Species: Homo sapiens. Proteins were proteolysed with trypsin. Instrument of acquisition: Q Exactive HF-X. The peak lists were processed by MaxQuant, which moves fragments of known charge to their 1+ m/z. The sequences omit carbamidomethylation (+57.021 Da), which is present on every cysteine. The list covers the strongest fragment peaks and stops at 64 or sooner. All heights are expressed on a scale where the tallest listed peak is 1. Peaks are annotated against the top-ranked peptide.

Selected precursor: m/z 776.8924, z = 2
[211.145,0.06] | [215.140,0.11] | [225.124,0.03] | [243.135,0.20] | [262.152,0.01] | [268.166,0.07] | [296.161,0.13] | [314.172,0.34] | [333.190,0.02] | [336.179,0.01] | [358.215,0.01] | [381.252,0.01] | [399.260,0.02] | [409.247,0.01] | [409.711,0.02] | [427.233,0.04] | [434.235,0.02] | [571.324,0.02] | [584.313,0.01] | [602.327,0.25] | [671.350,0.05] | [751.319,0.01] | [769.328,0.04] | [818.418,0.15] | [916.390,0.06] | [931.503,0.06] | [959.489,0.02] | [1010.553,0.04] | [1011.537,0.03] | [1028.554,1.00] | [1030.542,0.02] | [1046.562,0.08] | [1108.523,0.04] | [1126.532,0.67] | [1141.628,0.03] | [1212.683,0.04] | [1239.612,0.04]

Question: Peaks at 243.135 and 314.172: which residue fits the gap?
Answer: With a residue mass of 71.037, alanine (A) matches the gap of 71.037.

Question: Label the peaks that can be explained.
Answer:
  1028.554 y10-H3PO4
  1126.532 y10
  314.172 b3
  602.327 y6
  243.135 b2
  818.418 y8-H3PO4
  296.161 b3-H2O
  215.140 a2
  916.390 y8
  931.503 y9-H3PO4
  211.145 internal-LP
  671.350 y7-H3PO4
  1239.612 y11
  1108.523 y10-H2O
  1212.683 y12-H3PO4
  769.328 y7
  225.124 b2-H2O
  1141.628 y11-H3PO4
  333.190 y3
  434.235 y4
  409.711 y8-H3PO4++
  571.324 y11-H3PO4++
  751.319 y7-H2O
  358.215 internal-PLF
  584.313 y6-H2O
  409.247 b4-H2O
  262.152 y2
  336.179 y7-H3PO4++

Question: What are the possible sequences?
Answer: {"ELALPLFS[Phospho]PATASR": "99%"}

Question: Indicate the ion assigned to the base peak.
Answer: For m/z 1028.554, the assignment is y10-H3PO4: the last 10 residues (PLFSPATASR), charge 1+ after loss of phosphoric acid.

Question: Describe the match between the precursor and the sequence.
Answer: With a calculated m/z of 776.8922, the error comes to +0.3 ppm.

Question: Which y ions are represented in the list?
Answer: y2, y3, y4, y6, y7, y8, y10 and y11.

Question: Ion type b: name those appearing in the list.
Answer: b2 and b3.